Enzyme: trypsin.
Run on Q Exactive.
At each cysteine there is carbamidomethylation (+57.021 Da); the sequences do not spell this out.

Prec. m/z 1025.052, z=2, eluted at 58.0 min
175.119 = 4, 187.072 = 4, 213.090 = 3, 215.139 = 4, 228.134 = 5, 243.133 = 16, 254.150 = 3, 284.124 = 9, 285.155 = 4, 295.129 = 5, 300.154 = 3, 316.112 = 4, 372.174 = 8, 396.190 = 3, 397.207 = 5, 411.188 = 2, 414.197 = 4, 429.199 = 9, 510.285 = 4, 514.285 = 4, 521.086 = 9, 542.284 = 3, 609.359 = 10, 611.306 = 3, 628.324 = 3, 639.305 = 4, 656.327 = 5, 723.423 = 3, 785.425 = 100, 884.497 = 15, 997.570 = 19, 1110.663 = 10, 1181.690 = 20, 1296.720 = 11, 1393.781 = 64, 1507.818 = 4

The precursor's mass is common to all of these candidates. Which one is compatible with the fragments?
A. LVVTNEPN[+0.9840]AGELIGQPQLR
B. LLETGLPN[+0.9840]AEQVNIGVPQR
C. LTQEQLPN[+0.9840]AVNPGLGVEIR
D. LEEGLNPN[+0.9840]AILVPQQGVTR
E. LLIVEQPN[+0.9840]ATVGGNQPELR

Choice D, LEEGLNPN[+0.9840]AILVPQQGVTR.

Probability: 0.99
What each peak is: 175.119 y1, 187.072 internal-EG, 215.139 a2, 228.134 internal-LN, 243.133 b2, 284.124 internal-PN[+0.9840]A, 285.155 internal-GLN, 300.154 internal-EGL, 316.112 internal-EEG, 372.174 b3, 397.207 internal-PN[+0.9840]AI, 411.188 b4-H2O, 414.197 internal-EGLN, 429.199 b4, 514.285 a5, 542.284 b5, 609.359 internal-PN[+0.9840]AILV, 639.305 b6-NH3, 656.327 b6, 785.425 y7, 884.497 y8, 997.570 y9, 1110.663 y10, 1181.690 y11, 1296.720 y12, 1393.781 y13, 1507.818 y14